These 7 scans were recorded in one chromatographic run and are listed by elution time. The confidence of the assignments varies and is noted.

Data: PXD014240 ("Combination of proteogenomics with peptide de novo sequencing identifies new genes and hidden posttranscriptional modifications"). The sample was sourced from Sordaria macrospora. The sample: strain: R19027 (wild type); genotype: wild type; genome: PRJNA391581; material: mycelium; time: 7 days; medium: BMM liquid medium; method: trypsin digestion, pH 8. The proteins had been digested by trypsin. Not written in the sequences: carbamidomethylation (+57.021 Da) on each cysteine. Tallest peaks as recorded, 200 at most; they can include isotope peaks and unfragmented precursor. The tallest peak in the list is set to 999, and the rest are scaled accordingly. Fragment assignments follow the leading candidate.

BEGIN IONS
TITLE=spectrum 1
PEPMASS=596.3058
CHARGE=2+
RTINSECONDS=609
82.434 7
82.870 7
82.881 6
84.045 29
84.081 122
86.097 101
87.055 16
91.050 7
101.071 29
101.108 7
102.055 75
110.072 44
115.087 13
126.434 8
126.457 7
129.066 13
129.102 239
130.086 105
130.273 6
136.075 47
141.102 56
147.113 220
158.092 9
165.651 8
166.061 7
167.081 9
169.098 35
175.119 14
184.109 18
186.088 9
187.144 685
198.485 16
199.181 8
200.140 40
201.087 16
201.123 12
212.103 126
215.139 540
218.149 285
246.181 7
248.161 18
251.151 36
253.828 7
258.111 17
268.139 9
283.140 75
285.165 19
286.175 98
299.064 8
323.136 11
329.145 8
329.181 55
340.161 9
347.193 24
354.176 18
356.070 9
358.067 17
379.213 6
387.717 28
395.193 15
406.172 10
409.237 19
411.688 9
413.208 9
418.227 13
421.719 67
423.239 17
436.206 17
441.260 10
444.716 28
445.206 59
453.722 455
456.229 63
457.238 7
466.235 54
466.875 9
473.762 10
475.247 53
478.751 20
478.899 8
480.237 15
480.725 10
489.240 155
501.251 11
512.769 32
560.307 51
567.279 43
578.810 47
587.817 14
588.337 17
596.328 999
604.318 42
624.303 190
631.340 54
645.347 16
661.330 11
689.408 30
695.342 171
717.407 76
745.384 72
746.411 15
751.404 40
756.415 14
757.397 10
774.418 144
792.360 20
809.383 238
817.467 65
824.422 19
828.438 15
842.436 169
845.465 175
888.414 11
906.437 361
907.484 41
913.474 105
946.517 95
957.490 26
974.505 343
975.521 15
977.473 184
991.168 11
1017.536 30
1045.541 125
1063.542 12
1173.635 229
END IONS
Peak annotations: no assignments
Peptide call: unidentified
Part of the spectrum fits: QRGVYLGAEAK, charge 2, m/z 596.33; its peaks: y1+ = 147.11, y2+ = 218.15, b2+ = 285.17, y3+ = 347.19, y4+ = 418.23, b4+ = 441.26, y6+ = 588.34, b5+ = 604.32, b6+ = 717.41, b8+ = 845.47, y9+ = 907.48, b9+ = 974.51, b10+ = 1045.54

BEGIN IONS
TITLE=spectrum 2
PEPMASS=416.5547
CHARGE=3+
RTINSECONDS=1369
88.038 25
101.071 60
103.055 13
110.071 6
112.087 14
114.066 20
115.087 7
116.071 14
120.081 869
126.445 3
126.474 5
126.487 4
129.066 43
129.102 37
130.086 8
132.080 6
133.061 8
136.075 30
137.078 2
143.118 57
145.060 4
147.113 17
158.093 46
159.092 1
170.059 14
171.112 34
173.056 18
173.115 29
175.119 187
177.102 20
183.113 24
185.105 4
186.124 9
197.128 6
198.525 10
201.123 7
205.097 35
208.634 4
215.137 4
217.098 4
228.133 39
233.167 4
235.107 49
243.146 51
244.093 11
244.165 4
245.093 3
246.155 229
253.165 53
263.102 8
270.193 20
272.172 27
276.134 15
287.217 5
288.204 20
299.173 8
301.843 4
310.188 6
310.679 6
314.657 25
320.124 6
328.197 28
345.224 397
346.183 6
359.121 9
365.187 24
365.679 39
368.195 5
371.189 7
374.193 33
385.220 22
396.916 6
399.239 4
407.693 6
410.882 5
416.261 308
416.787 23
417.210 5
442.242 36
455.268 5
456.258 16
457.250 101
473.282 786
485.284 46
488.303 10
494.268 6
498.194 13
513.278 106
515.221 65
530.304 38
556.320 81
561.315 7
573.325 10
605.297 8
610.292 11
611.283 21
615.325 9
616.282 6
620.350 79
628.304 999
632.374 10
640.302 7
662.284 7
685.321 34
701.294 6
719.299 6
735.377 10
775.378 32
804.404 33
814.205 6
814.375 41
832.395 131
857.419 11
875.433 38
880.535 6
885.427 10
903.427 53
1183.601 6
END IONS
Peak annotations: no assignments
Peptide call: not identified

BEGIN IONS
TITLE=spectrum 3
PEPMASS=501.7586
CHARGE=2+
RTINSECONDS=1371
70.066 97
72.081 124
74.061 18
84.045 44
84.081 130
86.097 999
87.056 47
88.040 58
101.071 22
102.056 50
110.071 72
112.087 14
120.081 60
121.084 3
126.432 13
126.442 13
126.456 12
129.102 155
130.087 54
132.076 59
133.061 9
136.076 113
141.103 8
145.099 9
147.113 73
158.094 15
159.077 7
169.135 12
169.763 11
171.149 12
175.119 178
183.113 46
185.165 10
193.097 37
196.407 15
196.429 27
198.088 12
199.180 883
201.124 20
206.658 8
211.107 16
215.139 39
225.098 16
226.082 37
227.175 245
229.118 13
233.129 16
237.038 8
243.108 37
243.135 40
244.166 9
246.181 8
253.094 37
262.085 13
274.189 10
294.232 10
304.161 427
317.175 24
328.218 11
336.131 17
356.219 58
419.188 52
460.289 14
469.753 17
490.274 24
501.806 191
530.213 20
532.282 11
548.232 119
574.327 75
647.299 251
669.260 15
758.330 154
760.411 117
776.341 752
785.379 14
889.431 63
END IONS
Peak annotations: y1+ +R = 175.12, y5+ = 647.30, y6+ +E = 776.34, y7+ +L = 889.43, b2+ +LL = 227.18, b3+ +E = 356.22, y1-NH3+ = 158.09, y6-H2O+ = 758.33, a2+ = 199.18, int LE-CO = 215.14, int LE = 243.14, Imm-P = 70.07, Imm-E-H2O = 84.05, Imm-L/I = 86.10, Imm-E = 102.06, Imm-R-NH3 = 112.09
Peptide call: LLEMPPM(+15.99)R, probability 20%; else LLEM(+15.99)PPMR, probability 15%
Same sequence; the site is what is uncertain.

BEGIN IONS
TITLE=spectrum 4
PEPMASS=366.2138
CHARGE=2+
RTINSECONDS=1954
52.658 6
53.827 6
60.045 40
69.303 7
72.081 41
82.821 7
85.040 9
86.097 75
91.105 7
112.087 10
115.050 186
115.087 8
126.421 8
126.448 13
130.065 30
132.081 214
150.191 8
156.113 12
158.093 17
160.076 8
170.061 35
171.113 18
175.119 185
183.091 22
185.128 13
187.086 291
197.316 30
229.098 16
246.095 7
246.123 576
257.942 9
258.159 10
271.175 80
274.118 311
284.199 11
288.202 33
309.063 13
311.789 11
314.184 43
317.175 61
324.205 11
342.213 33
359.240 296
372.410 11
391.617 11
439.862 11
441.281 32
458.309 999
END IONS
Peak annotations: no assignments
Peptide call: unidentified

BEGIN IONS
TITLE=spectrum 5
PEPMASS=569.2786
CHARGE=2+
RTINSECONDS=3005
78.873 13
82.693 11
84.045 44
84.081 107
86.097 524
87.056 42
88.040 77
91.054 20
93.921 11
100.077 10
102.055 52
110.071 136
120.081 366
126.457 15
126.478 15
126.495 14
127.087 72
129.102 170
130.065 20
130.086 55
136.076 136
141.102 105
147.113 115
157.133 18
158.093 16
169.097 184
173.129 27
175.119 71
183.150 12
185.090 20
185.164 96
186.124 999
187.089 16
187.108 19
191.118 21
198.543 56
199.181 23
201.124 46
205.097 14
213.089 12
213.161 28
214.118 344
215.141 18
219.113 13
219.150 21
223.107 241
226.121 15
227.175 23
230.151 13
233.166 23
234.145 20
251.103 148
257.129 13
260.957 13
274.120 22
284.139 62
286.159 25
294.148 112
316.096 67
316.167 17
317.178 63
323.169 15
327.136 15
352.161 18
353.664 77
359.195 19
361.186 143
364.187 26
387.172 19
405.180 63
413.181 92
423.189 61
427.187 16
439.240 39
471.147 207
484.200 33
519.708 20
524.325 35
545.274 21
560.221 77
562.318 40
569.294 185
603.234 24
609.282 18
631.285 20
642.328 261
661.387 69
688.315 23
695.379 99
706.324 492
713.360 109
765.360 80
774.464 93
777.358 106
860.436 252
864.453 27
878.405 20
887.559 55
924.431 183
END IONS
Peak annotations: no assignments
Peptide call: no reliable match

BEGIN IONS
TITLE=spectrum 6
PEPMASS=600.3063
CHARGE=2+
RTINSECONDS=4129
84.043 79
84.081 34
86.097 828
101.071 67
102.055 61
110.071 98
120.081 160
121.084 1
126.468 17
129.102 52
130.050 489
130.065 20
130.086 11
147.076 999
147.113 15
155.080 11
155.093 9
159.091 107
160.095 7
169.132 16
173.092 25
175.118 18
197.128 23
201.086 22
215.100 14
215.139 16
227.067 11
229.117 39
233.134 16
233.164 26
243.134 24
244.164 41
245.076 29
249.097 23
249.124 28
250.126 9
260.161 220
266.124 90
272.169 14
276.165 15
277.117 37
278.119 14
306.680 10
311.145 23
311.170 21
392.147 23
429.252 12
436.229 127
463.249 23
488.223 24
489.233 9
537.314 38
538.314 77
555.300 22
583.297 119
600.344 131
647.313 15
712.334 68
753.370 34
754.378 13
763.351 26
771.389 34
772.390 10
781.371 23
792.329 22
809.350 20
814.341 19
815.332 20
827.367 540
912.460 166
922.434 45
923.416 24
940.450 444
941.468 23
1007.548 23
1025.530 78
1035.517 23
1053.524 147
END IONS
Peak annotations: no assignments
Peptide call: not identified

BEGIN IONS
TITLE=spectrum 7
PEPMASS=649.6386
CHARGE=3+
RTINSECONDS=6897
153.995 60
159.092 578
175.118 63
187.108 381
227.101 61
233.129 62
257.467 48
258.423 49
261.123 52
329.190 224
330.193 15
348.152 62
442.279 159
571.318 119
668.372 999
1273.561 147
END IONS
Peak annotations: no assignments
Peptide call: no reliable match